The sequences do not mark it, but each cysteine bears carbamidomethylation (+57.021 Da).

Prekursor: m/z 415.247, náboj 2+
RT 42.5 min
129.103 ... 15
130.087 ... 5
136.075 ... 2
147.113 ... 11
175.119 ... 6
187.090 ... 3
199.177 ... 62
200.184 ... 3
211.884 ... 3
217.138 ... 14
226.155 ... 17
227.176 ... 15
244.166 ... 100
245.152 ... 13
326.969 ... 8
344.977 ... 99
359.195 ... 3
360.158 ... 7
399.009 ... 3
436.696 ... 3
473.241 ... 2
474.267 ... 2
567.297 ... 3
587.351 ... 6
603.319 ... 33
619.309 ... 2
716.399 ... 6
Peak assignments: [(244.166, "y2"), (603.319, "y5"), (226.155, "y2-H2O"), (227.176, "b2"), (129.103, "y1-H2O"), (147.113, "y1"), (360.158, "int(MID)"), (716.399, "y6"), (130.087, "y1-NH3"), (359.195, "y3"), (473.241, "int(IMID)")]
First choice: LIMIDPK
P(correct): 0.99
Mods: none
Formula: C38H68N8O10S
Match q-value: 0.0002
From protein: DNA translocase FtsK (BruAb1_1872, Q57B00)
Measured neutral mass: 828.479 Da

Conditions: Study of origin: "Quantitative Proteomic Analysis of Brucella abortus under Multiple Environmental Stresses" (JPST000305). The specimen is from Brucella abortus. Sample conditions: strain: 104-M; material: cells. Peptides were produced with trypsin as the protease. The spectra were recorded on Q Exactive.